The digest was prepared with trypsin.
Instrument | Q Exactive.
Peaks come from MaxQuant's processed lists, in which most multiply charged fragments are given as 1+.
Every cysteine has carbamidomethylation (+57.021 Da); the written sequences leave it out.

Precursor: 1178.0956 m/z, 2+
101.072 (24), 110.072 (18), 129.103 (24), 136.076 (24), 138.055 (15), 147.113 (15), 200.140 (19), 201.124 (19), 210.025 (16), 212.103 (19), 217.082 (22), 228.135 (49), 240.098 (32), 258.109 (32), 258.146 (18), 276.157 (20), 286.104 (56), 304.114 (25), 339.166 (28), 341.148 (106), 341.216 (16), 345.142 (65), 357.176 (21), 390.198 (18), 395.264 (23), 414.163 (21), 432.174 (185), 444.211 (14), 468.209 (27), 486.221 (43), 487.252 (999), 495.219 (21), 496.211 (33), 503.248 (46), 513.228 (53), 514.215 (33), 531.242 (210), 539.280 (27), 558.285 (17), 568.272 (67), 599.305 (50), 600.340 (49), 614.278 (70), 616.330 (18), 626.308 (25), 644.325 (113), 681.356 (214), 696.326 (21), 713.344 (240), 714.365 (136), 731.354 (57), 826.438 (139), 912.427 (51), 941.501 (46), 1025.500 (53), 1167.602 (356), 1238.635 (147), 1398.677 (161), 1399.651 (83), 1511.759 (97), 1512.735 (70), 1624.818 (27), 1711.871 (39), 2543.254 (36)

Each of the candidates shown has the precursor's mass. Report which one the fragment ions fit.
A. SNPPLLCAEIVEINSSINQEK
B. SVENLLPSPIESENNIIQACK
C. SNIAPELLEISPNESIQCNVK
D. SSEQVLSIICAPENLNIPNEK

Pick D, SSEQVLSIICAPENLNIPNEK.

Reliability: 99%
Peak assignments:
147.113: y1
276.157: y2
390.198: y3
487.252: y4
600.340: y5
714.365: y6
941.501: y8
1167.602: y10
1238.635: y11
1398.677: y12
1511.759: y13
1624.818: y14
1711.871: y15
304.114: b3
432.174: b4
531.242: b5
644.325: b6
731.354: b7
129.103: y1-H2O
258.146: y2-H2O
286.104: b3-H2O
414.163: b4-H2O
513.228: b5-H2O
514.215: b5-NH3
626.308: b6-H2O
713.344: b7-H2O
826.438: b8-H2O
503.248: a5
616.330: a6
200.140: int. QV-CO
201.124: int. LS
212.103: int. PN
217.082: int. SE
228.135: int. QV
240.098: int. EQ-H2O
258.109: int. EQ
339.166: int. EQV-H2O
341.148: int. PEN
341.216: int. QVL
345.142: int. SEQ
357.176: int. EQV
444.211: int. SEQV
568.272: int. PENLN
681.356: int. PENLNI
101.072: Q immonium